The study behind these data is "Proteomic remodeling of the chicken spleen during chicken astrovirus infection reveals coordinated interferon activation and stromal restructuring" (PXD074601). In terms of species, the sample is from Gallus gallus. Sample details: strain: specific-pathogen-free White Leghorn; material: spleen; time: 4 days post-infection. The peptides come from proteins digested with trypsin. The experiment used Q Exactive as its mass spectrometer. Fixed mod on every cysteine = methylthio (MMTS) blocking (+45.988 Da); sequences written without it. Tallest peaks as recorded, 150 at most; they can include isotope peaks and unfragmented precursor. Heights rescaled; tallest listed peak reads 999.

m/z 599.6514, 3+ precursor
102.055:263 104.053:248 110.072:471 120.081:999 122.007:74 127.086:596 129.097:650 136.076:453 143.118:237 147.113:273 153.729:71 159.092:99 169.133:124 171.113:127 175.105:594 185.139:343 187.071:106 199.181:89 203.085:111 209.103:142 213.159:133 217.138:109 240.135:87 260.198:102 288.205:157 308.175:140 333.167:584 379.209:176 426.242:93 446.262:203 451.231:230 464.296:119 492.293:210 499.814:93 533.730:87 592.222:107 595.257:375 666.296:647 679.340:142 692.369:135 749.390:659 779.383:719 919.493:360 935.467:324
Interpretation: VAHALAEGLGVIACIGEK - 99%
Mods: only the fixed ones; Formula: C78H133N21O23S2; Calculated mass: 1795.9325 Da; Precursor mass error: -0.1 ppm; Share of listed intensity explained: 48%; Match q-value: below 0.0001; Neutral mass: 1795.932 Da; Order not shown by the fragments: V1-A2, A6-E7, I15-E17
Peak annotations: 102.055 [imm. E], 110.072 [imm. H], 143.118 [a2], 147.113 [y1], 171.113 [b2], 187.071 [internal EG], 209.103 [internal AH], 213.159 [internal VI], 308.175 [b3], 379.209 [b4], 446.262 [y4], 464.296 [a5], 492.293 [b5], 595.257 [y5], 666.296 [y6], 692.369 [b7], 749.390 [b8], 779.383 [y7], 919.493 [b10], 935.467 [y9]